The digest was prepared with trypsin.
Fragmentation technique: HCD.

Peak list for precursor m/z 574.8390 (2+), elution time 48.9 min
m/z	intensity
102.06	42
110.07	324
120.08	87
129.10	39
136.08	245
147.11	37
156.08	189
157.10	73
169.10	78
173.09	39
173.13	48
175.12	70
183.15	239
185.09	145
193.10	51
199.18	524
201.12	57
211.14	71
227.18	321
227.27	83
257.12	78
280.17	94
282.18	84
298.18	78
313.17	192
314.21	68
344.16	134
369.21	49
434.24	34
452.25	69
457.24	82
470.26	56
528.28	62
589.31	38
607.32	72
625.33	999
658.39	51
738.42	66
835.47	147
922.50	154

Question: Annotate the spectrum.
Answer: 625.33: y6, 199.18: a2, 110.07: Imm-H, 227.18: b2, 183.15: int. PI-CO, 313.17: y6^2, 156.08: y1, 922.50: y9, 835.47: y8, 185.09: int. SP, 344.16: y3, 280.17: int. LSP-H2O, 282.18: int. IPA, 457.24: y4, 169.10: int. PA, 257.12: y2, 298.18: int. LSP, 157.10: int. SP-CO, 607.32: y6-H2O, 211.14: int. PI, 314.21: b3, 738.42: y7, 528.28: y5, 201.12: int. LS, 470.26: int. PALST, 369.21: int. PALS, 173.13: int. LS-CO

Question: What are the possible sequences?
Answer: LLSPIPALSTH 99%

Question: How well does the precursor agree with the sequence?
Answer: Calculated m/z: 574.8373; error: +2.9 ppm.